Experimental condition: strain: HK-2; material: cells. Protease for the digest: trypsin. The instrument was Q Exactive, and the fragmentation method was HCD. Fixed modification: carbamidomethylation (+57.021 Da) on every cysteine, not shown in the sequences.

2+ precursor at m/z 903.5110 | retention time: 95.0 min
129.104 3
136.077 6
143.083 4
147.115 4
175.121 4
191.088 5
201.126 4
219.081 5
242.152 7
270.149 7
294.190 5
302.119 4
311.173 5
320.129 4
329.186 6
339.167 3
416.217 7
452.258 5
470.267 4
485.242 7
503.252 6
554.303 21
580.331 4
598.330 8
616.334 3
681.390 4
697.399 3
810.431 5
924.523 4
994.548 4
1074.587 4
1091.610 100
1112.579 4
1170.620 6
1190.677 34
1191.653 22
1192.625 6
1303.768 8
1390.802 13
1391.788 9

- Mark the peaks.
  {"y(1)": 175.121, "y(6)": 681.390, "y(7)": 810.431, "y(9)": 994.548, "y(10)": 1091.610, "y(11)": 1190.677, "y(12)": 1303.768, "y(13)": 1390.802, "b(4)": 416.217, "b(5)": 503.252, "b(6)": 616.334, "y(10)-NH3": 1074.587, "b(3)-H2O": 270.149, "b(5)-H2O": 485.242, "b(6)-H2O": 598.330, "b(7)-H2O": 697.399, "SI internal": 201.126, "IQ internal": 242.152, "SIQ-H2O internal": 311.173, "SIQ internal": 329.186}

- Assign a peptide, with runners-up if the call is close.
  SSIQSIVPALEIANAHR
Reliability: very high, 99%

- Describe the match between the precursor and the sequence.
  The m/z calculates to 903.4970, so the error is +15.4 ppm.